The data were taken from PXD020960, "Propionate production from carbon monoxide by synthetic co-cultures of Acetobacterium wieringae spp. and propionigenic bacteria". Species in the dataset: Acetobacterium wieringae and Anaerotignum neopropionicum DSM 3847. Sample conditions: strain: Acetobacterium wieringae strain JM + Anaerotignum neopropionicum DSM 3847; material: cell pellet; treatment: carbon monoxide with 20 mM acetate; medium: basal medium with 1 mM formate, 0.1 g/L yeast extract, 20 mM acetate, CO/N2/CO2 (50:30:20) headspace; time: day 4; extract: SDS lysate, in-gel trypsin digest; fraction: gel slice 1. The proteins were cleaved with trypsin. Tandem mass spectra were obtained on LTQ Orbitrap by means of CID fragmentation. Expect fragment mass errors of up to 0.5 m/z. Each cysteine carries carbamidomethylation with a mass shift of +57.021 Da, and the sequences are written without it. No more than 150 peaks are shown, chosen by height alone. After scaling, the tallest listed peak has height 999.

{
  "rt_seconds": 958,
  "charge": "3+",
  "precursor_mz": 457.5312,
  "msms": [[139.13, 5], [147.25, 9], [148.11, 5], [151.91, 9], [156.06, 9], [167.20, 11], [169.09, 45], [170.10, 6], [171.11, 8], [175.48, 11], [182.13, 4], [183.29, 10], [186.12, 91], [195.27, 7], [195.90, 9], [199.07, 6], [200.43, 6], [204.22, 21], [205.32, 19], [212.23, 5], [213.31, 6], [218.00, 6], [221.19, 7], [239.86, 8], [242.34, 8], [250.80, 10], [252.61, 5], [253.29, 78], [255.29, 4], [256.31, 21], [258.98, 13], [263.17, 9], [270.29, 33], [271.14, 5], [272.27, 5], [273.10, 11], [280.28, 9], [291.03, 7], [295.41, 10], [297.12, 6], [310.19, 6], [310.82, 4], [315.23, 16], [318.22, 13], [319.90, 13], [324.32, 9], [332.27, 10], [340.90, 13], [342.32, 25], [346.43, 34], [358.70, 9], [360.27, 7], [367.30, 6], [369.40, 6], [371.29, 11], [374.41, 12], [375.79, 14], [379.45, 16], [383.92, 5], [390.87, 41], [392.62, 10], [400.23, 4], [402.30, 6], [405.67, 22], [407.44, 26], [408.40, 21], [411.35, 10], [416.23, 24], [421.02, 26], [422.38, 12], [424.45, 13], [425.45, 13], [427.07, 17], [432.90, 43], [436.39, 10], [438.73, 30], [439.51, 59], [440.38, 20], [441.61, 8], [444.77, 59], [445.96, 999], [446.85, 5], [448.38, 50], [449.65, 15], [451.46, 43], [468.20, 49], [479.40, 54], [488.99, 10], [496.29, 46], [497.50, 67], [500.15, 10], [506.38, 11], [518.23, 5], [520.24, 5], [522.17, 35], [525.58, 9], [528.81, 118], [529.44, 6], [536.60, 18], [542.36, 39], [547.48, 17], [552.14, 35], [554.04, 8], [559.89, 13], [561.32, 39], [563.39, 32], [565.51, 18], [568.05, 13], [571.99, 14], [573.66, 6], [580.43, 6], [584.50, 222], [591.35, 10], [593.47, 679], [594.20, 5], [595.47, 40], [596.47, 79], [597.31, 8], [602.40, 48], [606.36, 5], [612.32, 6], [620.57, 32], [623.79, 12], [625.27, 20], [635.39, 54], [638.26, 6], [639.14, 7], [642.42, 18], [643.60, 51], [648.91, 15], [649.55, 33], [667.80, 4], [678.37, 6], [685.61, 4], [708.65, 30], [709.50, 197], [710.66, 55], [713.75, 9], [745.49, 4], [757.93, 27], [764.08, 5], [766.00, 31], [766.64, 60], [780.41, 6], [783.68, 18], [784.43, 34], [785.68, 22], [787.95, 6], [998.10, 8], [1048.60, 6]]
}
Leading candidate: GQEM(ox)ETHYFGR
How sure: 0.75
Alternatives: none of these 0.25
Measured neutral mass: 1369.572 Da
Identified fragments: 542.36 y4 | 390.87 y6(2+) +TH | 528.81 y8(2+) +M(ox)E | 593.47 y9(2+) +E | 186.12 b2 +GQ | 584.50 y9-H2O(2+) | 169.09 b2-NH3